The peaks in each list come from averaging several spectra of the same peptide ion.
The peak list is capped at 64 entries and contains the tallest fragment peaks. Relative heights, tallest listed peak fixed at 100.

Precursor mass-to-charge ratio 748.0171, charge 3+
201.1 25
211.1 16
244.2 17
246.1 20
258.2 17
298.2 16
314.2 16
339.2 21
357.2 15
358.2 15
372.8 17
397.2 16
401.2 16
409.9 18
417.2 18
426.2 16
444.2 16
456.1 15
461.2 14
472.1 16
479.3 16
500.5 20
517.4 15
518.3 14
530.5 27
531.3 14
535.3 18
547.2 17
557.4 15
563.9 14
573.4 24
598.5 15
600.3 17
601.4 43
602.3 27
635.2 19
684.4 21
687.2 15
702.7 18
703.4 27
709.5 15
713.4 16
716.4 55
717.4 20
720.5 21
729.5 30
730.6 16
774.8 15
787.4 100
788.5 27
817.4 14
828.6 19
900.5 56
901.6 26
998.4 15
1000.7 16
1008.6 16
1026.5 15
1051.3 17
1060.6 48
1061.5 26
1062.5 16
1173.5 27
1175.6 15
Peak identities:
- b2, 201.1
- y3, 417.2
- y4, 530.5
- b10²⁺, 535.3
- y5, 601.4
- y6, 716.4
- y6 13C, 717.4
- y7, 787.4
- y7 13C, 788.5
- y8, 900.5
- y8 13C, 901.6
- b9, 998.4
- y9, 1060.6
- y9 13C, 1061.5
Peptide candidates:
#1 AEFTDDTSMALC(+57.02)LADALLER (0.99)
Elemental formula: C94H152N24O35S2
Calculated mass: 2241.0293 Da
Explained intensity: 37%
Backbone bonds with an ion: 10 of 19
Protein: Uncharacterized protein YegU (yegU, P76418)
Location: 57-76

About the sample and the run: The biological material was derived from Escherichia coli. Method used for fragmentation: HCD. Fragments were measured at unit resolution, so match them within 0.5 m/z.